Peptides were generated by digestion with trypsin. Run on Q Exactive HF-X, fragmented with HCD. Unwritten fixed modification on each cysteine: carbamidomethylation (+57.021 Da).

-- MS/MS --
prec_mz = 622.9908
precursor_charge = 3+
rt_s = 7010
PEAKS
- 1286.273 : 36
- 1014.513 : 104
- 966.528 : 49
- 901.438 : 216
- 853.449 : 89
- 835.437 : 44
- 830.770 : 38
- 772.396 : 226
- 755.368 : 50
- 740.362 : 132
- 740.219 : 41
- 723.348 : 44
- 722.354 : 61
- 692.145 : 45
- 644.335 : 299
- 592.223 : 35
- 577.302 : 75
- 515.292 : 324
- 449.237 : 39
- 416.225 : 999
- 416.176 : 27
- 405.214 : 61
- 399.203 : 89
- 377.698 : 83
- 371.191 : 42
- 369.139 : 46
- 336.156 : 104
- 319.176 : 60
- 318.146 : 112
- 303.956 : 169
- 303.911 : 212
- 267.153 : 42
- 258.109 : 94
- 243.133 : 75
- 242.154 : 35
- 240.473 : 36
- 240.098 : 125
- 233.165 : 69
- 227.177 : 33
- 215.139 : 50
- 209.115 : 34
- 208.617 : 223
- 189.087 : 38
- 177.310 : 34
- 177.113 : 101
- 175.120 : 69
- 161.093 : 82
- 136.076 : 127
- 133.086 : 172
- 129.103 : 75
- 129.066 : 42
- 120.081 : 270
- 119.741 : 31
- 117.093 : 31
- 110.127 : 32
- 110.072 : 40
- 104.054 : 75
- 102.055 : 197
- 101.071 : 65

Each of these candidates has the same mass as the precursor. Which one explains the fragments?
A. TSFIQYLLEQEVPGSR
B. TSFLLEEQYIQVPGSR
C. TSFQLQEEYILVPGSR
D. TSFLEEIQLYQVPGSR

TSFIQYLLEQEVPGSR (A). b and y ions with a match: 16 for A, 8 for B, 8 for C and 8 for D.

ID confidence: 99%
Identified fragments: y1 (175.12), y3 (319.18), y4 (416.23), y4^2 (208.62), y5 (515.29), y6 (644.34), y7 (772.40), y8 (901.44), y9 (1014.51), b2 (189.09), b3 (336.16), b4 (449.24), b5 (577.30), b6 (740.36), b7 (853.45), b8 (966.53), y4-17 (399.20), y7-17 (755.37), y7-18^2 (377.70), b3-18 (318.15), b6-18 (722.35), b7-18 (835.44), a2 (161.09), int. LE-28 (215.14), int. LL (227.18), int. EQ-18 (240.10), int. LE (243.13), int. EQ (258.11), int. LEQ (371.19), int. IQY (405.21), Imm-Q (101.07), Imm-E (102.06), Imm-F (120.08), Imm-Y (136.08)